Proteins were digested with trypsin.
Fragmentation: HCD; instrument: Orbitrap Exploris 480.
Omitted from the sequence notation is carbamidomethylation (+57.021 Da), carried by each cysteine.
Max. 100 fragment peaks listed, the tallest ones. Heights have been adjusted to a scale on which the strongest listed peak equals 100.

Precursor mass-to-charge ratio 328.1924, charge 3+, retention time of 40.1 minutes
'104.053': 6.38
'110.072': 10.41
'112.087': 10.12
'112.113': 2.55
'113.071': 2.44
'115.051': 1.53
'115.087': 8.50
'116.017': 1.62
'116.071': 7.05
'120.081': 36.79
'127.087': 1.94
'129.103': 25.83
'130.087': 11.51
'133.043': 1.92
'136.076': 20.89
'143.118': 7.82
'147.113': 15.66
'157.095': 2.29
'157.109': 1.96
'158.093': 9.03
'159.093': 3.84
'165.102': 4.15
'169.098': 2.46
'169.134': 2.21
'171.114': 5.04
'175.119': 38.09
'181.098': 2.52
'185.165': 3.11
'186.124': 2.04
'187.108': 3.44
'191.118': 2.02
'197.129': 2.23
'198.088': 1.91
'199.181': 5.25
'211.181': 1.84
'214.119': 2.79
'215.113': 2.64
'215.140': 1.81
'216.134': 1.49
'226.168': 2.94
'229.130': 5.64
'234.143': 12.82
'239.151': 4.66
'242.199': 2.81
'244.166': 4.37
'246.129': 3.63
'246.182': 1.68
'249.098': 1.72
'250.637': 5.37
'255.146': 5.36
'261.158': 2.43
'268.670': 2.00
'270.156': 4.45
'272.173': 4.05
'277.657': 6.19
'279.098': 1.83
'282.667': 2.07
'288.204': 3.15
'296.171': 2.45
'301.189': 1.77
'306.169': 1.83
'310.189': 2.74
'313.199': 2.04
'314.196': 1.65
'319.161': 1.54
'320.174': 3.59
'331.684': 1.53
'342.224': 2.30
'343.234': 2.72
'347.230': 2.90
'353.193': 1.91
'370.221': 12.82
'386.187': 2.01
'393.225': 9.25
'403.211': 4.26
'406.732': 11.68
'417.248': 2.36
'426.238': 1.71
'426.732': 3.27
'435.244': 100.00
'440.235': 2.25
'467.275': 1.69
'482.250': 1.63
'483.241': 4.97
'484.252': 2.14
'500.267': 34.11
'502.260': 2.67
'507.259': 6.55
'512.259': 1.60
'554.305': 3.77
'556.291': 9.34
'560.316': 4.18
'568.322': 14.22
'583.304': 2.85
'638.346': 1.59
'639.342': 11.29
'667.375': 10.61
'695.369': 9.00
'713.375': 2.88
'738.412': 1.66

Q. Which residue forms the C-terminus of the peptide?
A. Arginine, symbol R.

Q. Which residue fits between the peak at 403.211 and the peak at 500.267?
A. The observed gap, 97.056, agrees with the residue mass of proline (P), 97.053.

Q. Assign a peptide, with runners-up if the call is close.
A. LGGVRPPMR, probability 98%

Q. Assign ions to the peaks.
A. imm. M (104.053), imm. R-NH3 (112.087), a_2 (143.118), y_1-H2O (157.109), y_1-NH3 (158.093), b_2 (171.114), y_1 (175.119), internal GGV (214.119), y_4(2+) (250.637), internal GVR (313.199), y_5-NH3(2+) (320.174), internal GGVR (370.221), y_3-NH3 (386.187), y_3 (403.211), y_7(2+) (406.732), y_8-NH3(2+) (426.732), y_8(2+) (435.244), y_4-NH3 (483.241), y_4 (500.267), y_5-NH3 (639.342), y_6-NH3 (738.412)

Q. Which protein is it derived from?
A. N-acetylneuraminate lyase (A0A8R2R4A2), residues 298 to 306; the same sequence is also encoded elsewhere (other genes: 1).

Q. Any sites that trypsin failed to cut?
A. Missed cleavages: none.

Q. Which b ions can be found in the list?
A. b2.

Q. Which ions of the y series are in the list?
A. y1, y3, y4, y7 and y8.